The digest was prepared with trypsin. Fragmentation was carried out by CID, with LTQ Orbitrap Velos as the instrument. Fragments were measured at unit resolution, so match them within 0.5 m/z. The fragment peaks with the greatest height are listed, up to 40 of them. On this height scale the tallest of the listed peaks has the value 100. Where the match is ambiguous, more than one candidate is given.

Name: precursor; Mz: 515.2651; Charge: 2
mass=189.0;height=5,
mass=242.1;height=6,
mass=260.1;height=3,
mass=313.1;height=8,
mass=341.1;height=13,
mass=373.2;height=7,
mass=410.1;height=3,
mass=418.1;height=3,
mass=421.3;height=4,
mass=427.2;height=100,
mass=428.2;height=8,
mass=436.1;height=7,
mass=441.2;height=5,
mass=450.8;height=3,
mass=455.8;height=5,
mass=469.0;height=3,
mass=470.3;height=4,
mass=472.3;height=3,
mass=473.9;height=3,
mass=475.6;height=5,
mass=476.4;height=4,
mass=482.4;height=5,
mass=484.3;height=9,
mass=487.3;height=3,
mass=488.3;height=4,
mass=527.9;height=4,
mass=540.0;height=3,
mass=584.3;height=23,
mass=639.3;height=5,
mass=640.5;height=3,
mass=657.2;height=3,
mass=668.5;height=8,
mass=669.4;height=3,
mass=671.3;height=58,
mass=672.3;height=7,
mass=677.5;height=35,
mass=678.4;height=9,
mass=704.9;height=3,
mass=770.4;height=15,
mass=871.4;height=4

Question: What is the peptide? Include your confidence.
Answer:
1. TGTVSPNPEK [0.99]

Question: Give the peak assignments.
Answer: 427.2 is y8-18^2, 671.3 is y6, 584.3 is y5, 770.4 is y7, 341.1 is b4-18, 672.3 is y6 iso1, 373.2 is y3, 242.1 is b3-18, 639.3 is b7-18, 871.4 is y8, 487.3 is y4, 260.1 is b3, 657.2 is b7